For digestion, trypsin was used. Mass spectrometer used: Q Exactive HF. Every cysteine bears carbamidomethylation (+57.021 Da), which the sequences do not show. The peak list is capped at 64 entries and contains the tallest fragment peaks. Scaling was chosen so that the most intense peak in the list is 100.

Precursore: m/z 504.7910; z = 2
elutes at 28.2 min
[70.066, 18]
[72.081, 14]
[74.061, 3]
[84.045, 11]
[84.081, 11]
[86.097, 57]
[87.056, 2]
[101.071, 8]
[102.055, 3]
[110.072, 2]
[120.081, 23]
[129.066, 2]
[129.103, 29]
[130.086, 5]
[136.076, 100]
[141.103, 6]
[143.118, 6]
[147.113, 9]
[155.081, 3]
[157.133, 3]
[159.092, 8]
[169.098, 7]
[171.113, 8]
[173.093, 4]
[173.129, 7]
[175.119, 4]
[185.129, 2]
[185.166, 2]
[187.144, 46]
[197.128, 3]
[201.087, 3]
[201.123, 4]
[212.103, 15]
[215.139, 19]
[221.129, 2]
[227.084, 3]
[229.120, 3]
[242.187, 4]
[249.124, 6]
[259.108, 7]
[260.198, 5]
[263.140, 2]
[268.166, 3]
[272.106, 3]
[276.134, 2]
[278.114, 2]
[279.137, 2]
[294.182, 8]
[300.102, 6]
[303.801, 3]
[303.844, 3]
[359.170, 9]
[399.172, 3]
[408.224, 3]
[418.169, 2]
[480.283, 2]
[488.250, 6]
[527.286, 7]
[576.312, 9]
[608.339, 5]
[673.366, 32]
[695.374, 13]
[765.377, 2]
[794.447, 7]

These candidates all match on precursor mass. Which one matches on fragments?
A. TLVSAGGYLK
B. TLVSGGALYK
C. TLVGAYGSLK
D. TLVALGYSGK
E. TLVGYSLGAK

A, namely TLVSAGGYLK.

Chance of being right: 0.99
Peak identities: [(147.11, "y1"), (260.20, "y2"), (480.28, "y4"), (608.34, "y6"), (695.37, "y7"), (794.45, "y8"), (215.14, "b2"), (129.10, "y1-18"), (130.09, "y1-17"), (242.19, "y2-18"), (197.13, "b2-18"), (74.06, "a1"), (187.14, "a2"), (101.07, "internal-AG-28"), (129.07, "internal-AG"), (278.11, "internal-GGY"), (72.08, "immonium V"), (84.08, "immonium K-17"), (86.10, "immonium L/I"), (136.08, "immonium Y")]